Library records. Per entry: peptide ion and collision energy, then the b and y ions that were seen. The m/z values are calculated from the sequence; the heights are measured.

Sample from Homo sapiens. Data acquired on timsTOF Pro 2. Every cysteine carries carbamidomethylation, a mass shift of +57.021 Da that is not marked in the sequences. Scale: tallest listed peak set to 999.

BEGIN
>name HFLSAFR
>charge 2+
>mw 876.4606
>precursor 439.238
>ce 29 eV
| M/Z | intensity | assignment |
| :--- | :--- | :--- |
| 285.135 | 498 | b2 |
| 322.187 | 273 | y2 |
| 480.257 | 224 | y4 |
| 593.341 | 760 | y5 |
| 740.409 | 999 | y6 |
END

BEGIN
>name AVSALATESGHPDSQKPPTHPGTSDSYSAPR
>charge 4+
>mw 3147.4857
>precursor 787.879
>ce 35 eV
| M/Z | intensity | assignment |
| :--- | :--- | :--- |
| 258.145 | 356 | b3 |
| 329.182 | 585 | b4 |
| 442.266 | 560 | b5 |
| 513.303 | 789 | b6 |
| 569.262 | 827 | y11 2+ |
| 680.336 | 713 | y6 |
| 785.368 | 503 | y15 2+ |
| 956.961 | 458 | y18 2+ |
| 1006.495 | 604 | b20 2+ |
| 1040.464 | 458 | y10 |
| 1063.001 | 999 | y20 2+ |
END

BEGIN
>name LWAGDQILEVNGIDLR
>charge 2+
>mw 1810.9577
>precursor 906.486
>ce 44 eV
| M/Z | intensity | assignment |
| :--- | :--- | :--- |
| 288.203 | 536 | y2 |
| 300.171 | 999 | b2 |
| 428.229 | 449 | b4 |
| 543.256 | 652 | b5 |
| 671.315 | 348 | b6 |
| 687.378 | 630 | y6 |
| 784.399 | 680 | b7 |
| 786.447 | 919 | y7 |
| 897.483 | 825 | b8 |
| 1026.526 | 232 | b9 |
| 1028.573 | 753 | y9 |
| 1269.716 | 861 | y11 |
| 1296.658 | 905 | b12 |
| 1512.802 | 680 | y14 |
END

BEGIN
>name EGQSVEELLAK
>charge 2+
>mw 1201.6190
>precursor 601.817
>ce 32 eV
| M/Z | intensity | assignment |
| :--- | :--- | :--- |
| 331.234 | 253 | y3 |
| 402.162 | 371 | b4 |
| 444.318 | 587 | y4 |
| 573.361 | 208 | y5 |
| 630.273 | 342 | b6 |
| 702.403 | 999 | y6 |
| 801.472 | 412 | y7 |
| 872.400 | 257 | b8 |
| 888.504 | 236 | y8 |
| 985.484 | 469 | b9 |
| 1016.562 | 347 | y9 |
| 1073.584 | 196 | y10 |
END

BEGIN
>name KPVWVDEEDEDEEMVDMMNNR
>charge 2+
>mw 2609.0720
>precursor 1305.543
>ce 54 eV
| M/Z | intensity | assignment |
| :--- | :--- | :--- |
| 403.205 | 731 | y3 |
| 511.303 | 455 | b4 |
| 534.245 | 585 | y4 |
| 610.371 | 853 | b5 |
| 665.286 | 406 | y5 |
| 725.398 | 828 | b6 |
| 780.313 | 715 | y6 |
| 879.381 | 999 | y7 |
END